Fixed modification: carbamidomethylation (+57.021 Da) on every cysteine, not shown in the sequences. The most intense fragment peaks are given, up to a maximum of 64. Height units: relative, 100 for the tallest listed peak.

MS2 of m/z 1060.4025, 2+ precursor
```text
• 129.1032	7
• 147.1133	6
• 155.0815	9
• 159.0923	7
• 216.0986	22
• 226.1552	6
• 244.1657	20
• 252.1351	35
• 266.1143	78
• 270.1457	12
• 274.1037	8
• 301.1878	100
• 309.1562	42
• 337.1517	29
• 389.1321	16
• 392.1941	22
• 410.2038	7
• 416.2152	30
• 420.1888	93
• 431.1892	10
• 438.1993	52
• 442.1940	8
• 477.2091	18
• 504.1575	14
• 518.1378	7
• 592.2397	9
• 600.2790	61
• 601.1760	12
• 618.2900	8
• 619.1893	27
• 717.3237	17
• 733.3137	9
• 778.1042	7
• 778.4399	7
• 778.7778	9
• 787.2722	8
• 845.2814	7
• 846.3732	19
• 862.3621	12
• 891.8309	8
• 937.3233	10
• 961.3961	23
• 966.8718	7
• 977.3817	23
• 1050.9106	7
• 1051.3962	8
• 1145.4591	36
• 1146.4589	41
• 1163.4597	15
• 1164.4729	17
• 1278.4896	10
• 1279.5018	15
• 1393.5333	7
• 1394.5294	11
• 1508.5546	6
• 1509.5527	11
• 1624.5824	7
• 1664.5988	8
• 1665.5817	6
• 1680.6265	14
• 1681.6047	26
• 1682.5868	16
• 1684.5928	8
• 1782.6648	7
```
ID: Q(deam)GPATGDDDDWDEDWDGPK
Assignment confidence: 85%
Competing matches: something unlisted 15%
Molecular formula: C89H118N22O39
Precursor mass error: -1.0 ppm
Matched intensity: 40%
Bonds covered: 8 of 18
From protein: Sorting nexin-9 (SNX9, Q9Y5X1)
Precursor neutral mass: 2118.790 Da
Order not fixed by the main ion series: Q1-T5, G6-W11, D14-W15
Fragment annotation: y1-H2O+ 129.1032, y1+ 147.1133, immonium W 159.0923, y2-H2O+ 226.1552, y2+ 244.1657, int PAT-H2O 252.1351, b3-H2O+ 266.1143, int PAT 270.1457, int TGD 274.1037, y3+ 301.1878, b4-H2O+ 337.1517, int TGDD 389.1321, y4+ 416.2152, b5-H2O+ 438.1993, int PATGD 442.1940, y6+ 717.3237, y7+ 846.3732, y8+ 961.3961, prec-H2O++ 1051.3962, y14+ 1664.5988

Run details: Sample origin: Homo sapiens. Tandem mass spectra were obtained by HCD.